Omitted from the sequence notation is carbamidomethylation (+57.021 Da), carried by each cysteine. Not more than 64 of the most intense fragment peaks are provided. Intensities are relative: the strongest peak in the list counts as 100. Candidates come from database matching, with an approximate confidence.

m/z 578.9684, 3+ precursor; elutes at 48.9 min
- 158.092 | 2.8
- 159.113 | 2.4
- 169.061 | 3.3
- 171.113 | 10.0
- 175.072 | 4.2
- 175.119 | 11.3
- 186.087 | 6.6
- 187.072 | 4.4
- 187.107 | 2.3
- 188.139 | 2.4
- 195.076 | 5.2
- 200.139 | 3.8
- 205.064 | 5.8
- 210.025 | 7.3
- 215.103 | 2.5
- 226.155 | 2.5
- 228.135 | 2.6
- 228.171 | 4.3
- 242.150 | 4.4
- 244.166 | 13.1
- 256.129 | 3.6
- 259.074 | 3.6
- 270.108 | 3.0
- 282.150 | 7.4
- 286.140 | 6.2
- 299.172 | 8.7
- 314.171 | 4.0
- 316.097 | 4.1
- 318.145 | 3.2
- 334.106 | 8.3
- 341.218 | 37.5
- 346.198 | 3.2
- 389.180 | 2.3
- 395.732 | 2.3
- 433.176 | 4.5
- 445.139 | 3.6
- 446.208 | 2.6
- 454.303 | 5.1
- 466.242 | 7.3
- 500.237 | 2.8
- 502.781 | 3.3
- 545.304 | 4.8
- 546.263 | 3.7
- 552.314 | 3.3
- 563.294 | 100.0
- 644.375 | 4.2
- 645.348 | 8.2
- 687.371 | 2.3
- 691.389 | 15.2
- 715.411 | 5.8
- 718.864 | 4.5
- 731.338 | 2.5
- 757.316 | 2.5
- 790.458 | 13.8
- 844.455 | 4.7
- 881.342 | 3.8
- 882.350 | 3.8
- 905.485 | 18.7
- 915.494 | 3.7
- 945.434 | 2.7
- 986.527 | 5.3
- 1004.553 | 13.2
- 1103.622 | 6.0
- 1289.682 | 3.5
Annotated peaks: 158.092: y1-NH3, 169.061: int GE-H2O, 171.113: b2, 175.119: y1, 186.087: int GQ, 187.072: int GE, 187.107: int VD-CO, 205.064: int M[Oxidation]G, 215.103: int VD, 226.155: int KP, 228.171: int VK, 282.150: y5²⁺, 286.140: int GEV, 299.172: b3, 314.171: int VVD, 316.097: int M[Oxidation]GE-H2O, 318.145: int PGY, 334.106: int M[Oxidation]GE, 346.198: y6²⁺, 389.180: int PGYA, 395.732: y7²⁺, 433.176: int M[Oxidation]GEV, 446.208: b4, 466.242: y4, 502.781: y9²⁺, 546.263: y5-NH3, 552.314: y10²⁺, 563.294: y5, 645.348: y12²⁺, 691.389: y6, 718.864: y13²⁺, 731.338: b7, 790.458: y7, 905.485: y8, 945.434: b9, 1004.553: y9, 1103.622: y10, 1289.682: y12
Peptide candidates:
- LGQM[Oxidation]GEVVDVKPGYAR [0.99]
PTMs: oxidation on M4
Elemental formula: C75H123N21O24S
Precursor mass error: +3.6 ppm
Cleavages seen: 11 of 15
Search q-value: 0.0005
Residues the ladder does not order: L1-G2, G5-E6, G13-A15

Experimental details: Enzyme used for proteolysis: trypsin. The instrument was Q Exactive.